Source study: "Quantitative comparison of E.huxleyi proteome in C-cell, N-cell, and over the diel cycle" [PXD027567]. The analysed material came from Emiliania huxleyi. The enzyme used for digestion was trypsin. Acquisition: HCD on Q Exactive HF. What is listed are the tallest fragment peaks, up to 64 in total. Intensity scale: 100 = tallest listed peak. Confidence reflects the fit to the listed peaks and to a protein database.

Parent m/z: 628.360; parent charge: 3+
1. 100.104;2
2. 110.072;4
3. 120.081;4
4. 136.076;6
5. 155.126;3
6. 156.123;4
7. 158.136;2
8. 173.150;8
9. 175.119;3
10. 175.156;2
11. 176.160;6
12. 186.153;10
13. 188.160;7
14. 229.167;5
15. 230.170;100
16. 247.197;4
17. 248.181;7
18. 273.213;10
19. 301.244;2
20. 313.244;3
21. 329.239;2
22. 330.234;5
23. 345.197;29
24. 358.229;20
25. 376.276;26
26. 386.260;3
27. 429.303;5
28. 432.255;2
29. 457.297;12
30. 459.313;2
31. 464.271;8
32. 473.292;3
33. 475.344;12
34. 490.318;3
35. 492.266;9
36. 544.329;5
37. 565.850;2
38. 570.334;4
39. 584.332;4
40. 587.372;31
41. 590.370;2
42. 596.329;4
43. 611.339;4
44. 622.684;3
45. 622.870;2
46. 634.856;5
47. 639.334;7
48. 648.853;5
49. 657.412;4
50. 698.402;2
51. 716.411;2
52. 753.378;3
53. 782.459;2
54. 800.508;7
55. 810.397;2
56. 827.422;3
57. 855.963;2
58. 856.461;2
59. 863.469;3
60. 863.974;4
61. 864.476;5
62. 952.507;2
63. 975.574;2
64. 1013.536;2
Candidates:
- (+229.16)-DFFNGK(+229.16)EPNK(+229.16) [0.99]
Mods: a TMT 6/10/11-plex tag on the N-terminus, a TMT 6/10/11-plex tag on K6 and a TMT 6/10/11-plex tag on K10
Chemical formula: C78[13C]12H138N17[15N]3O23
Theoretical neutral mass: 1882.0557 Da
Intensity explained: 55%
Backbone bonds with an ion: 9 of 9
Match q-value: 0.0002
Protein's organism: Emiliania huxleyi
Precursor neutral mass: 1882.058 Da
Order not fixed by the main ion series: none
Peak assignments: {"immonium F": 120.081, "whole tag": 230.170, "b(1)+": 345.197, "y(1)+": 376.276, "a(2)+": 464.271, "y(2)-NH3+": 473.292, "y(2)+": 490.318, "b(2)+": 492.266, "int. GK(+229.16)E": 544.329, "y(6)++": 565.850, "b(6)++": 584.332, "y(3)+": 587.372, "a(3)+": 611.339, "precursor-NH3+++": 622.684, "y(7)++": 622.870, "b(3)+": 639.334, "b(7)++": 648.853, "y(4)-H2O+": 698.402, "y(4)+": 716.411, "b(4)+": 753.378, "b(5)+": 810.397}